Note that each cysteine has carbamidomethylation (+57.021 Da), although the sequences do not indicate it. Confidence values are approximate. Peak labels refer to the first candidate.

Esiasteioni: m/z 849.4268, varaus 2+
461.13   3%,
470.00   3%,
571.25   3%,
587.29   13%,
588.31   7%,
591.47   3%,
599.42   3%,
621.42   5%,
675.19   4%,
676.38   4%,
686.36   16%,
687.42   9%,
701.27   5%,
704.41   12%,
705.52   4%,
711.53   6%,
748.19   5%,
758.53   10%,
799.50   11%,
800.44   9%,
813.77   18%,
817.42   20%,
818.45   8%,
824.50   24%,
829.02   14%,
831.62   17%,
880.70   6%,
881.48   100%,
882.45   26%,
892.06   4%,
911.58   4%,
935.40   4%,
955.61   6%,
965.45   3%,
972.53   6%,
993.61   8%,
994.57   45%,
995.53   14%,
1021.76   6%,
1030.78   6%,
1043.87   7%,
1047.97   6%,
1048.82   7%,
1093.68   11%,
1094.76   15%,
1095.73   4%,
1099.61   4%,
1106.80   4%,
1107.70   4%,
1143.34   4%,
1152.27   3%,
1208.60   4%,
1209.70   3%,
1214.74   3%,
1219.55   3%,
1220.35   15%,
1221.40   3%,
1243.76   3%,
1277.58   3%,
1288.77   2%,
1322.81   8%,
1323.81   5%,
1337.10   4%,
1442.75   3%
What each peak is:
- y8, 881.48
- y9, 994.57
- y8 isotope, 882.45
- y7, 824.50
- b7, 817.42
- b6-H2O, 686.36
- y9 isotope, 995.53
- b5-H2O, 587.29
- b6, 704.41
- b7-H2O, 799.50
- y10, 1093.68
- b7 isotope, 818.45
- y12, 1322.81
- y13^2+, 711.53
- y12 isotope, 1323.81
- b6 isotope, 705.52
- y11, 1208.60
- b10, 1099.61
- b13, 1442.75
- y5, 599.42
- y11 isotope, 1209.70
- b11, 1214.74
Sequence: EFVNDVLGPQDDITK(+8.01) - 99%
Precursor error: -0.5 ppm
Matched intensity: 57%
Bond coverage: 10 of 14
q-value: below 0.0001
Protein: L-threonine dehydratase biosynthetic IlvA (ilvA, Q99SJ1)
Organism: Staphylococcus aureus
Precursor neutral mass: 1696.839 Da

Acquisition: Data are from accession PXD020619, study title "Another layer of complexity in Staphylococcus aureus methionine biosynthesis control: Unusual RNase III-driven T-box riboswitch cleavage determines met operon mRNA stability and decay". The sample is from Staphylococcus aureus subsp. aureus str. Newman. Experimental condition: strain: Newman; material: cells; medium: chemically defined medium without methionine; treatment: methionine addition after methionine deprivation; dose: 10 mM methionine. Digestion was done with trypsin. Expect fragment mass errors of up to 0.5 m/z.